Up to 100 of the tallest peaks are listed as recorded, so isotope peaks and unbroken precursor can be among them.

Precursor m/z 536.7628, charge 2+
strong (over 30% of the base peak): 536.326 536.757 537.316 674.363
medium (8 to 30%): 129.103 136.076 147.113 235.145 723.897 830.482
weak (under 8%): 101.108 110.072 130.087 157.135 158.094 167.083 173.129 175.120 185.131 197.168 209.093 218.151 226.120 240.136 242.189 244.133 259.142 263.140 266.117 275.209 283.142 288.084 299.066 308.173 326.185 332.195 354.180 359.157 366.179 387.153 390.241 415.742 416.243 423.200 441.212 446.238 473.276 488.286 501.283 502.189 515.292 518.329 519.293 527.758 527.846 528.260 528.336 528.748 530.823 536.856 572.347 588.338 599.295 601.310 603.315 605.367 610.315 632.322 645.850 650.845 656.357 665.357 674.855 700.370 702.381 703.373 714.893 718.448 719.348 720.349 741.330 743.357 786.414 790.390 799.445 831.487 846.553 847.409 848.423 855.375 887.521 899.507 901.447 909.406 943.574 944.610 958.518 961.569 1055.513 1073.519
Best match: KN(-17.03)GASWNNAK - 0.75
Assigned peaks: 147.113 -> y(1), 218.151 -> y(2), 332.195 -> y(3), 446.238 -> y(4), 632.322 -> y(5), 719.348 -> y(6), 790.390 -> y(7), 847.409 -> y(8), 226.120 -> b(2), 283.142 -> b(3), 354.180 -> b(4), 441.212 -> b(5), 741.330 -> b(7), 855.375 -> b(8), 129.103 -> y(1)-18, 130.087 -> y(1)-17, 209.093 -> b(2)-17, 266.117 -> b(3)-17, 423.200 -> b(5)-18, 101.108 -> a(1), 326.185 -> a(4), 527.758 -> parent-18^2+, 720.349 -> y(6) iso1

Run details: The study covers Nitratidesulfovibrio vulgaris str. Hildenborough and Methanococcus maripaludis S2. The sample: material: whole cells; medium: CCMA medium, anaerobic, 37 °C; time: stationary phase. Digest: trypsin. Instrument and fragmentation method: Orbitrap Exploris 480, HCD.